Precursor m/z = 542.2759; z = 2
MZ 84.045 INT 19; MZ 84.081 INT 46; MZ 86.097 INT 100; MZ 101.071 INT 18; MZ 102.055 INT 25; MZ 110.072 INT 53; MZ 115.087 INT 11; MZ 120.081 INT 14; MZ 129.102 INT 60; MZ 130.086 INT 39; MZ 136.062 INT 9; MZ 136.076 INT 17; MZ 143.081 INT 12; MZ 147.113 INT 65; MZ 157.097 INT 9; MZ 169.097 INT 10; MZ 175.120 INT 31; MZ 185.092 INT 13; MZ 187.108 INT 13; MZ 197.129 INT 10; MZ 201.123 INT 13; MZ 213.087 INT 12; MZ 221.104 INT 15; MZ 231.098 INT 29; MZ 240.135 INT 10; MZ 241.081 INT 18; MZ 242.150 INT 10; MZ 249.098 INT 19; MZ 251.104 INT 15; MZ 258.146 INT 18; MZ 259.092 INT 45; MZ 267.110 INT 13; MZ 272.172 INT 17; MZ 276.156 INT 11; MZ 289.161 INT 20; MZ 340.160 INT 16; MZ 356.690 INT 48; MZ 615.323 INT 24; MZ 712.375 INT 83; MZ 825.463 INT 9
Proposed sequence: EELPSQQPR
Chance of being right: 0.99
Mods: none
Molecular formula: C45H74N14O17
Calculated monoisotopic mass: 1082.5356 Da
Matched intensity: 48%
Backbone bonds with an ion: 5 of 8
Protein match: ADF-H domain-containing protein (CELE_Y50D7A.10, Q8IAA5)
Residues: 59-67
Matched peaks: 175.120 is y1+ +R, 272.172 is y2+ +P, 615.323 is y5+ +SQQ, 712.375 is y6+ +P, 356.690 is y6++, 825.463 is y7+ +L, 259.092 is b2+ +EE, 241.081 is b2-H2O+, 102.055 is a1+, 231.098 is a2+, 157.097 is internal PS-CO, 185.092 is internal PS, 84.045 is E-H2O immonium, 86.097 is L/I immonium, 101.071 is Q immonium

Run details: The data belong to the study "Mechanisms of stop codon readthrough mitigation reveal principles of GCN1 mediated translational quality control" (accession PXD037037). Organisms in this study: Caenorhabditis elegans and Homo sapiens. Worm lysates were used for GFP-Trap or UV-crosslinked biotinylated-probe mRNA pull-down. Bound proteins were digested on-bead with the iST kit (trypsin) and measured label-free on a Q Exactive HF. Proteolysis was carried out with trypsin. Mass spectrometer Q Exactive HF, fragmentation HCD.